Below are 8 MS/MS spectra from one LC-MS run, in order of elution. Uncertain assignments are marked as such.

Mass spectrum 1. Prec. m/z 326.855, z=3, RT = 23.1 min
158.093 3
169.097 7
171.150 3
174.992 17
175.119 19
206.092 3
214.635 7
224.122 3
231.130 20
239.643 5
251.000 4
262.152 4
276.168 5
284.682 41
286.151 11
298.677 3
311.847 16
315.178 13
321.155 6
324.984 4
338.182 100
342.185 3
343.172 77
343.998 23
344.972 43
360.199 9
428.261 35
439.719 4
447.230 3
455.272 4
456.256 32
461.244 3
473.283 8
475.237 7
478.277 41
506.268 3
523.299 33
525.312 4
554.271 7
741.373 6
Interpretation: REGIK[Carbamidomethyl]YR (0.90)
Theoretical neutral mass: 977.5407 Da | Matched intensity: 53%
Fragment annotation:
  338.182 y2
  343.172 b3
  428.261 a4
  523.299 y3
  456.256 b4
  175.119 y1
  315.178 a3
  286.151 b2
  321.155 y2-NH3
  262.152 y3++
  158.093 y1-NH3
  506.268 y3-NH3

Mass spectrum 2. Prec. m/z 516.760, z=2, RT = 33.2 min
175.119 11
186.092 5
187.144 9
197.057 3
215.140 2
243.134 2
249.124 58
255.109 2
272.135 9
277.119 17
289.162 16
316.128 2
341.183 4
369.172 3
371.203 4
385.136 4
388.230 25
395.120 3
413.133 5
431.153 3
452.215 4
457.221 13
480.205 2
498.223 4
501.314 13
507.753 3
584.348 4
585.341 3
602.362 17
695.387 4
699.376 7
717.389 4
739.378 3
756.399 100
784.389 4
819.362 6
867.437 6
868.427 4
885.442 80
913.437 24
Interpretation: FEGD[Dehydrated]TLVNR (0.75)
Fragment annotation:
  756.399 y7
  885.442 y8
  249.124 a2
  388.230 y3
  277.119 b2
  602.362 y5
  289.162 y2
  501.314 y4
  175.119 y1
  187.144 internal-TL-CO
  272.135 y2-NH3
  699.376 y6
  867.437 y8-H2O
  371.203 y3-NH3
  385.136 internal-EGD[Dehydrated]T
  584.348 y5-H2O
  507.753 prec-H2O++
  431.153 b4
  739.378 y7-NH3
  215.140 internal-TL
  316.128 b3-H2O

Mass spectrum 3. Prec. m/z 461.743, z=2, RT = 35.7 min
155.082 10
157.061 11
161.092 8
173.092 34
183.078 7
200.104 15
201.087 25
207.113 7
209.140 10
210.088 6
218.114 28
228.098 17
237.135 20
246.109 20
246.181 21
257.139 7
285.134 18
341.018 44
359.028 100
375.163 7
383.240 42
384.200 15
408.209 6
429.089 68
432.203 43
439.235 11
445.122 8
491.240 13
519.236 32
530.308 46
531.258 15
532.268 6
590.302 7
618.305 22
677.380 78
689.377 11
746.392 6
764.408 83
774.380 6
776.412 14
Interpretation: [Carbamidomethyl]-TSFFHVK (0.75)
Fragment annotation:
  764.408 y6
  677.380 y5
  530.308 y4
  432.203 internal-FFH
  383.240 y3
  519.236 internal-SFFH
  218.114 a2
  246.181 y2
  246.109 b2
  228.098 b2-H2O
  384.200 internal-FHV
  375.163 b3-H2O
  746.392 y6-H2O

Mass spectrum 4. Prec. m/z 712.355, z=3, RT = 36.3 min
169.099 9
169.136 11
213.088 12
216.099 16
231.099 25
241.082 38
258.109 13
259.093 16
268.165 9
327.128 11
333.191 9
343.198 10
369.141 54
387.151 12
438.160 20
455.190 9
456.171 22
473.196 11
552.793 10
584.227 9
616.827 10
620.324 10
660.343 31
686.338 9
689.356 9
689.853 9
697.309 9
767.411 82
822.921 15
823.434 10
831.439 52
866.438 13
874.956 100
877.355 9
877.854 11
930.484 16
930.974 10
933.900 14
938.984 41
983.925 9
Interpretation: EEQSQITSQVTGQIGW[Dioxidation]RR (0.35)
Fragment annotation:
  874.956 y15++
  767.411 y13++
  369.141 b3-H2O
  831.439 y14++
  938.984 y16++
  241.082 b2-H2O
  660.343 y11++
  231.099 a2
  456.171 b4-H2O
  216.099 internal-QS
  259.093 b2
  822.921 y14-NH3++
  258.109 internal-EQ
  866.438 y15-NH3++
  387.151 b3
  473.196 internal-EQSQ
  552.793 y9++
  616.827 y10++
  343.198 internal-QIT
  584.227 b5-H2O
  697.309 b6-H2O

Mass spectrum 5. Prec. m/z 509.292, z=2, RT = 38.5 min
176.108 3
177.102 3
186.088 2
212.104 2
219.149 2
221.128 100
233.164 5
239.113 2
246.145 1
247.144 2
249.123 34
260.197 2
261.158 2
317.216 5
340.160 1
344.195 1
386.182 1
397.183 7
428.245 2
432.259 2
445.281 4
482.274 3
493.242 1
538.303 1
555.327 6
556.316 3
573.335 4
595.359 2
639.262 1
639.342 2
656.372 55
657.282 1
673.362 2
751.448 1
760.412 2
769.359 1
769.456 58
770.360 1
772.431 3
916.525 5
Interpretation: TFIT[Dehydrated]QQGIK (0.90)
Theoretical neutral mass: 1016.5655 Da | Matched intensity: 87%
Fragment annotation:
  221.128 a2
  769.456 y7
  656.372 y6
  249.123 b2
  397.183 internal-T[Dehydrated]QQG
  317.216 y3
  233.164 internal-FI-CO
  916.525 y8
  573.335 y5
  445.281 y4
  639.342 y6-NH3
  428.245 y4-NH3
  260.197 y2
  186.088 internal-QG
  261.158 internal-FI
  212.104 internal-T[Dehydrated]Q
  340.160 internal-T[Dehydrated]QQ
  751.448 y7-H2O
  344.195 b3-H2O

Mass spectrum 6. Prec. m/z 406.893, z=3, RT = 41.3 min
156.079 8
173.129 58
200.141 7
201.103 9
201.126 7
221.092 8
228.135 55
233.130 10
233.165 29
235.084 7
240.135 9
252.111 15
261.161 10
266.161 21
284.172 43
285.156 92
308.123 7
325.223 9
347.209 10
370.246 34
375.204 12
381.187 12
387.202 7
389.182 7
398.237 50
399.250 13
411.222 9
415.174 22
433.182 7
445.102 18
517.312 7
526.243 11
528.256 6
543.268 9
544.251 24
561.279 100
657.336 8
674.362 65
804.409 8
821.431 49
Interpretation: [Carbamidomethyl]-IGGLFIYNHK (0.75)
Fragment annotation:
  561.279 y4
  285.156 b3
  674.362 y5
  228.135 b2
  398.237 b4
  821.431 y6
  284.172 y2
  370.246 a4
  233.165 internal-LF-CO
  544.251 y4-NH3
  415.174 internal-YNH
  266.161 y2-H2O
  252.111 internal-NH
  381.187 y3-NH3
  375.204 internal-GGLF
  261.161 internal-LF
  411.222 y6++
  543.268 y4-H2O
  657.336 y5-NH3
  804.409 y6-NH3
  200.141 a2
  528.256 internal-IYNH

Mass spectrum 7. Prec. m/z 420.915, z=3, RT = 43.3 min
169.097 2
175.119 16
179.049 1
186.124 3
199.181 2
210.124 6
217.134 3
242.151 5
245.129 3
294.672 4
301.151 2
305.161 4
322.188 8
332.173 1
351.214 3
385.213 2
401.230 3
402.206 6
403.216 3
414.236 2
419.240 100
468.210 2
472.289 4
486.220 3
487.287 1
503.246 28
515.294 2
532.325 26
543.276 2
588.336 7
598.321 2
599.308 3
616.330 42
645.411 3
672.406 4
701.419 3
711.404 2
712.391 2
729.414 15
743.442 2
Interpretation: [Carbamidomethyl]-TTKDIILPFR (0.50); else TTK[Carbamidomethyl]DIILPFR (0.15); else TTKD[Carbamidomethyl]IILPFR (0.05)
Fragment annotation, assuming the first:
  419.240 y3
  616.330 b5
  503.246 b4
  532.325 y4
  175.119 y1
  729.414 b6
  322.188 y2
  588.336 a5
  210.124 y3++
  305.161 y2-NH3
  599.308 b5-NH3
  217.134 internal-PF-CO
  701.419 a6
  645.411 y5
  401.230 y3-H2O
  486.220 b4-NH3
  245.129 internal-PF
  598.321 b5-H2O
  515.294 y4-NH3
  712.391 b6-NH3
  711.404 b6-H2O

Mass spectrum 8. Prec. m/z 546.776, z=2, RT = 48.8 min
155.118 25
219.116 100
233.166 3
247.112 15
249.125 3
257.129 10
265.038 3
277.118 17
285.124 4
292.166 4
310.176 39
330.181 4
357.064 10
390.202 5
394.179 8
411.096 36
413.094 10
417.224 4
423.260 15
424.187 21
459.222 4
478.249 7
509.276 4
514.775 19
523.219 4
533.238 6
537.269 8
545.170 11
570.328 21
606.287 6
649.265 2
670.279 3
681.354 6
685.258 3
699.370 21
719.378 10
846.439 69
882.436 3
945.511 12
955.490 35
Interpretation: M[Oxidation]VFEFLYK (0.99)
Theoretical neutral mass: 1091.5362 Da | Matched intensity: 69%
Fragment annotation:
  219.116 a2
  846.439 y6
  310.176 y2
  699.370 y5
  570.328 y4
  424.187 internal-FEF
  514.775 prec-CH4SO++
  277.118 internal-FE
  247.112 b2
  423.260 y3
  945.511 y7
  719.378 b6-CH4SO
  394.179 b3
  537.269 internal-FEFL
  681.354 y5-H2O
  390.202 internal-EFL
  330.181 b3-CH4SO
  292.166 y2-H2O
  459.222 b4-CH4SO
  523.219 b4
  249.125 internal-FE-CO
  882.436 b7-CH4SO

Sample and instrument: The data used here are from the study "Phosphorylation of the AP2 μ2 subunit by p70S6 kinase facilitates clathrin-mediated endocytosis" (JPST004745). Taxon: Rattus rattus. Ap2m1 (μ2) protein analysed for phosphosites on an LTQ Orbitrap Elite. Sample conditions: treatment: p70S6 kinase inhibitor. Proteins were cut into peptides with trypsin. Peptides were fragmented with HCD and the spectra were recorded on LTQ Orbitrap Elite.